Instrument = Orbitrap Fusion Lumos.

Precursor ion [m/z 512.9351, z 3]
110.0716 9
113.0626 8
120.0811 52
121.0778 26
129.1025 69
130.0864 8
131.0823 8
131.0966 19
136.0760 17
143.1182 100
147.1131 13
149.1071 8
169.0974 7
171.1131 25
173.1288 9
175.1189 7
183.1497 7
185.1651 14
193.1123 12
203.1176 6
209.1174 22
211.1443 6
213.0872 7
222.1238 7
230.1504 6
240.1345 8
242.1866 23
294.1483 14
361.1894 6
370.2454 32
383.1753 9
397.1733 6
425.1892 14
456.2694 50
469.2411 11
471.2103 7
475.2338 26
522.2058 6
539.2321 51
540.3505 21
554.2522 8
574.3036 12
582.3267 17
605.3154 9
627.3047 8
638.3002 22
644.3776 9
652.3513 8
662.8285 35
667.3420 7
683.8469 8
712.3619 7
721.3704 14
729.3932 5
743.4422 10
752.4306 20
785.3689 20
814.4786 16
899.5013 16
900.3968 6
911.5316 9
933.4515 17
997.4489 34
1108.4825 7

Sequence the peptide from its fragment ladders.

Precursor record: m/z 512.9351 | charge 3+ | neutral mass 1535.783 Da.

y series, read from the C-terminus, starting from water plus a proton (19.018):
y1 147.1131: +128.0953 = K
y2 294.1483: +147.0352 = M(+15.99)
y3 425.1892: +131.0409 = M
y4 539.2321: +114.0429 = N
y5 638.3002: +99.0681 = V
y6 785.3689: +147.0687 = F
y7 900.3968: +115.0279 = D
y8 997.4489: +97.0521 = P
Remaining mass between the last y ion and MH+: 539.34 = unidentified residues

The b series goes from the N-terminus, and its starting value is a proton (1.007):
b2 171.1131: +170.1058 = possibly A + V, or G + L/I (order not shown)
b? 540.3505: +369.2374 = unidentified residues
b? 752.4306: +212.0801 = possibly D + P (order not shown)
b? 899.5013: +147.0707 = F

What the steps support is (170.1058 Da)(369.2374 Da)PDFVNMM[+15.9949]K; they leave the rest open.

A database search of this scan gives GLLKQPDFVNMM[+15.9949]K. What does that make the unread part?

GL accounts for the 170.1058 gap (calc. 170.106).
LKQ accounts for the 369.2374 gap (calc. 369.238).
Total: 1535.784 Da calculated, 1535.783 Da from the precursor.

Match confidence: probable, 95%
Fragment ions:
immonium F 120.08
y1-H2O+ 129.10
y1-NH3+ 130.09
a2+ 143.12
y1+ 147.11
b2+ 171.11
int. PD 213.09
y2-CH4SO+ 230.15
int. LK 242.19
y2+ 294.15
y3-CH4SO+ 361.19
int. LKQ 370.25
y3+ 425.19
int. KQPD 469.24
y4-CH4SO+ 475.23
y4-NH3+ 522.21
y4+ 539.23
b5+ 540.35
y9-H2O++ 554.25
y5-CH4SO+ 574.30
y10++ 627.30
y5+ 638.30
y11++ 683.85
y6-CH4SO+ 721.37
b7+ 752.43
y6+ 785.37
b8+ 899.50
y7+ 900.40
y8-CH4SO+ 933.45
y8+ 997.45
y9-NH3+ 1108.48